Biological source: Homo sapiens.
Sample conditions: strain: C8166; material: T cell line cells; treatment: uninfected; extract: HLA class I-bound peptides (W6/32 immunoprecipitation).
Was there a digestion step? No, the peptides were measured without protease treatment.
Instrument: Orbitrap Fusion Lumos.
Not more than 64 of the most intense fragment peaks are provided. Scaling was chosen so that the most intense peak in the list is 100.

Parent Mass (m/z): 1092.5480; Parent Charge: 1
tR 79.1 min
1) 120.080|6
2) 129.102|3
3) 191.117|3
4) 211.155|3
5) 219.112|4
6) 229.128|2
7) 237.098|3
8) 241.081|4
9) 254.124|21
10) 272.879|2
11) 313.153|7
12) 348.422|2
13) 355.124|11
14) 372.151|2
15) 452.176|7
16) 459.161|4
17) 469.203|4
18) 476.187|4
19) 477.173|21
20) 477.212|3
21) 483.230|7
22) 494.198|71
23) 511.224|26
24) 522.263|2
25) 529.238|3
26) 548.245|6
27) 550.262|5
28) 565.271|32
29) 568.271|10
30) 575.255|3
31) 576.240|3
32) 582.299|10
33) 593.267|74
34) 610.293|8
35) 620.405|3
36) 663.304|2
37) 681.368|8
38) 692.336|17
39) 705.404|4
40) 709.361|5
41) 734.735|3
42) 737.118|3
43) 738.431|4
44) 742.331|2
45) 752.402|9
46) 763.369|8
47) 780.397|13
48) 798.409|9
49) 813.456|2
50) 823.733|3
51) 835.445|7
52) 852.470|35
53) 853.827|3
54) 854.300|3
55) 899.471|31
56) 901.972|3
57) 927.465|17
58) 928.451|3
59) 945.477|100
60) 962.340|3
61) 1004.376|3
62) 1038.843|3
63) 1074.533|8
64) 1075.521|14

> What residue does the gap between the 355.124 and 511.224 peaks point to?
For a gap of 156.100, the match is arginine (R), with residue mass 156.101.

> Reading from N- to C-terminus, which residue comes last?
Phenylalanine, symbol F.

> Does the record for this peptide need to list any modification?
Yes; cyclisation to pyroglutamate on the N-terminus.

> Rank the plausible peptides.
* [Gln->pyro-Glu]-QENRVVAFF | high, 99%

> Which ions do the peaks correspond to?
ion	m/z
imm(F)	120.080
internal AF-CO	191.117
internal AF	219.112
b2	241.081
y2	313.153
b3	355.124
a4	483.230
b4-NH3	494.198
b4	511.224
a5	582.299
b5-NH3	593.267
b5	610.293
a6	681.368
b6-NH3	692.336
b6	709.361
y6	738.431
a7	752.402
b7-NH3	763.369
b7	780.397
y7-NH3	835.445
y7	852.470
a8	899.471
b8	927.465
precursor-H2O	1074.533
precursor-NH3	1075.521

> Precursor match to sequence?
Calculated m/z: 1092.5473; error: +0.7 ppm.

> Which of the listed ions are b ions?
b2, b3, b4, b5, b6, b7 and b8.

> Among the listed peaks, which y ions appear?
y2, y6 and y7.